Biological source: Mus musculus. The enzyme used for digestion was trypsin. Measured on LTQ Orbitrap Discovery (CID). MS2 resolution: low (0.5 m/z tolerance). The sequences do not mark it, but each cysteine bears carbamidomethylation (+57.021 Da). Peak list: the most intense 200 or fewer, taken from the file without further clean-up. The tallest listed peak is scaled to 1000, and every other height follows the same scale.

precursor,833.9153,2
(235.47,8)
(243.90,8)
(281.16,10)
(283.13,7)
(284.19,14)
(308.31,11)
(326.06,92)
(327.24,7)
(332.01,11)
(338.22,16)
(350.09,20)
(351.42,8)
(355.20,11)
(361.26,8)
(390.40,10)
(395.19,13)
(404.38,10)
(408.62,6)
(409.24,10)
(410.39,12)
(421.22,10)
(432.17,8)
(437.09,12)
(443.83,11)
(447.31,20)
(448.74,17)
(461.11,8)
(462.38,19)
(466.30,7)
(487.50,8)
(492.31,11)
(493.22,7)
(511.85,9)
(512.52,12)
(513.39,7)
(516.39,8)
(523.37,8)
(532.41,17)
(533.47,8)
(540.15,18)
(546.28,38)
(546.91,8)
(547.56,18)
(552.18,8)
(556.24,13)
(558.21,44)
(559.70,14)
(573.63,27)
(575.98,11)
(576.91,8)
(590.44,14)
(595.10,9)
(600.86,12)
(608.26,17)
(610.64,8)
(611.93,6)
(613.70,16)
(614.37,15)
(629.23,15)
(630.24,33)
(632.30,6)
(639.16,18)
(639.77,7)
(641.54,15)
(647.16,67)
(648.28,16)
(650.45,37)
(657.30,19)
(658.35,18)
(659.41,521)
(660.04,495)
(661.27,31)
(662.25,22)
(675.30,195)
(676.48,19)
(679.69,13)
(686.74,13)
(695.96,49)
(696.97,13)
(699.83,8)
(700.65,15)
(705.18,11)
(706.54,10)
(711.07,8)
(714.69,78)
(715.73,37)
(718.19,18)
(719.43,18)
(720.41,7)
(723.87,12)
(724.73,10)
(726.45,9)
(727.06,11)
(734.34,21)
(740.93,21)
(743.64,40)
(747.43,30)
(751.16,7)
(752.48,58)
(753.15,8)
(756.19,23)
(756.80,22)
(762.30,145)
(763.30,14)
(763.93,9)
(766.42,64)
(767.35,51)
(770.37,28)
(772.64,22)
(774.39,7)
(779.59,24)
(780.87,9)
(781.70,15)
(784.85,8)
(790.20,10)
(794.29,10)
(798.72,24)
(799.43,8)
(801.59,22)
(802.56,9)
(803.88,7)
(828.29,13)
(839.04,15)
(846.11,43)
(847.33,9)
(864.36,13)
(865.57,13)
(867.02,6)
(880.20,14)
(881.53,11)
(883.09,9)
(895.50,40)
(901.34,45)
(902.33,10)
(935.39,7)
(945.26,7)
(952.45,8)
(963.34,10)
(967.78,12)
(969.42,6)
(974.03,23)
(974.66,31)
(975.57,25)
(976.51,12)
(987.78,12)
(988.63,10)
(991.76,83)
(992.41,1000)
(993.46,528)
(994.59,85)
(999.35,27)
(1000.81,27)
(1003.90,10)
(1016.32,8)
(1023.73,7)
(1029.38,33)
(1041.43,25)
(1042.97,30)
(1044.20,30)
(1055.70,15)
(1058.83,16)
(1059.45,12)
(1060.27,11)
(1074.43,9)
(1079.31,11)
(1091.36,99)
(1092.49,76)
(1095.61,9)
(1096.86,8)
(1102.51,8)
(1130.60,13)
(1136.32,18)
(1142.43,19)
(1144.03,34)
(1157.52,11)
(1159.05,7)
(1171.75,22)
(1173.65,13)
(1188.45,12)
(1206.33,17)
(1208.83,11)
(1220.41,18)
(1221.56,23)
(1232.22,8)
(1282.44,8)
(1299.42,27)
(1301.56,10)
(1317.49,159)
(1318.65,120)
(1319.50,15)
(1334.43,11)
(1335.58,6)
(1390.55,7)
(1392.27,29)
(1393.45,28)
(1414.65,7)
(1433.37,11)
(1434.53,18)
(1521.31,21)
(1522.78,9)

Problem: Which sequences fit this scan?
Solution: YGEPEVPESAFWKK
Probability: 0.99

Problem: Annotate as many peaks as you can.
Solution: 447.31 (b4), 546.28 (y9++), 558.21 (b5-H2O), 647.16 (a6), 659.41 (y11++), 675.30 (b6), 676.48 (b6 M+1), 766.42 (y6), 895.50 (y7), 901.34 (b8), 902.33 (b8 M+1), 992.41 (y8), 993.46 (y8 M+1), 1041.43 (b10-H2O), 1091.36 (y9), 1092.49 (y9 M+1), 1317.49 (y11), 1318.65 (y11 M+1)

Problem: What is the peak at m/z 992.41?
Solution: m/z 992.41 is due to y8, that is, the last 8 residues (PESAFWKK), charge 1+.

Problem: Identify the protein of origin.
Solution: Ryanodine receptor 2 (Ryr2, E9Q401), residues 4468 to 4481.

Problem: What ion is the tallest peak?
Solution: m/z 992.41 is labelled y8, which refers to the last 8 residues (PESAFWKK), charge 1+.

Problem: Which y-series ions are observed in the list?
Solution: y6, y7, y8, y9 and y11.